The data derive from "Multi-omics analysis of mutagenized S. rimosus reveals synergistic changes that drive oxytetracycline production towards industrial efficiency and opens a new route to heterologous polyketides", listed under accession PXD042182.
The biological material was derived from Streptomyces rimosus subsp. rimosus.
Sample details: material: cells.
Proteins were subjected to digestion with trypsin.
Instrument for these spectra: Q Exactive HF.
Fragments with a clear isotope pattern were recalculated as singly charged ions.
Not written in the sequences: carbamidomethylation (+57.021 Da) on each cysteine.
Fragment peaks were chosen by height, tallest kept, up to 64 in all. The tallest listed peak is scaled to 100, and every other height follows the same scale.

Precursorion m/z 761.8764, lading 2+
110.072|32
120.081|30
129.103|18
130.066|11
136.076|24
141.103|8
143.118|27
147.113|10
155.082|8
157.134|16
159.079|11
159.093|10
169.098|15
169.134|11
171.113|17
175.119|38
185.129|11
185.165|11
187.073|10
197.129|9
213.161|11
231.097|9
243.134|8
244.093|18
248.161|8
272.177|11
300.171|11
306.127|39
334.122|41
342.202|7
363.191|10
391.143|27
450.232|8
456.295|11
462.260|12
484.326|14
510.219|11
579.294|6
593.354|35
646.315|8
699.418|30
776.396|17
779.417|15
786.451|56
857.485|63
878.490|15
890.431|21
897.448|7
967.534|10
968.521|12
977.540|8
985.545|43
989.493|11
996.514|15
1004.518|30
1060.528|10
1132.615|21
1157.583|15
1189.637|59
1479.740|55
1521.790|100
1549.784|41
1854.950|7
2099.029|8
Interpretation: M(ox)WGFQASGSAPIVR
P(correct): 0.95
Next best: MW(ox)GFQASGSAPIVR - 0.05
The doubt is over which residue is modified.
PTMs: oxidation on M1 | Molecular formula: C68H103N19O19S | Precursor error: -1.0 ppm | Matched intensity: 38% | Backbone bonds with an ion: 8 of 13 | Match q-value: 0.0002 | Protein: Threonine synthase (thrC2, A0ABY3YYI6) | Residues: 221-234 | Protein's organism: Streptomyces rimosus
Fragment ions (best match):
- y9+, 857.485
- y12+, 1189.637
- y8+, 786.451
- y10+, 985.545
- b2+, 334.122
- a2+, 306.127
- y1+, 175.119
- y7+, 699.418
- imm. F, 120.081
- b3+, 391.143
- y11+, 1132.615
- y4+, 484.326
- y10-NH3+, 968.521
- imm. W, 159.093
- y10-H2O+, 967.534